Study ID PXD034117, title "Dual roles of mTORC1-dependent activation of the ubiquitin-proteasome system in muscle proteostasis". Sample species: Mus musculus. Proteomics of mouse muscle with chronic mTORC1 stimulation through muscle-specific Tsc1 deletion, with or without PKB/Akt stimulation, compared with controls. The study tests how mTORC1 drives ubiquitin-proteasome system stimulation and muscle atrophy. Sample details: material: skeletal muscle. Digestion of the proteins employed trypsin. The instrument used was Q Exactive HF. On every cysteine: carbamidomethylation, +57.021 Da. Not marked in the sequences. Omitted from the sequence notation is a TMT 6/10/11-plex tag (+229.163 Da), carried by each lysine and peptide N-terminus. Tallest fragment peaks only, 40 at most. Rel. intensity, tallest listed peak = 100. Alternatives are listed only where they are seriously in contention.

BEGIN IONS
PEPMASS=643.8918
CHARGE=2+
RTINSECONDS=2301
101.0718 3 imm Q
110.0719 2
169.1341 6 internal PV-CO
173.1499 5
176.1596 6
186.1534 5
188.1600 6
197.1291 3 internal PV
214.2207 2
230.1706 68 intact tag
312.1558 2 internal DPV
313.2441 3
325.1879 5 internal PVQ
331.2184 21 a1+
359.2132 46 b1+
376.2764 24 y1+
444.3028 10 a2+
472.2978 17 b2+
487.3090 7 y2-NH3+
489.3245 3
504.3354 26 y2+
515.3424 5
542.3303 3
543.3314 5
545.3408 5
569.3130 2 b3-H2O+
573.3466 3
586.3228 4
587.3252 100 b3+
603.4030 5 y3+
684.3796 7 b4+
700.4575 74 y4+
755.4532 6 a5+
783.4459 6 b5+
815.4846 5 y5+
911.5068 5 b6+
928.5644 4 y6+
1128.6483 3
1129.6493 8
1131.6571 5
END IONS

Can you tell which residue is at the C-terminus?
Lysine [K].

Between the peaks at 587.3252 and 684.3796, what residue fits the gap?
The residue mass of proline (P) is 97.0528, which matches the gap of 97.0544.

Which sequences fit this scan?
ELDPVQK, secure, 99%

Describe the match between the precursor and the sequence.
The computed m/z is 643.8896; the error is therefore +3.3 ppm.

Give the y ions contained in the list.
y1, y2, y3, y4, y5 and y6.

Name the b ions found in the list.
b1, b2, b3, b4, b5 and b6.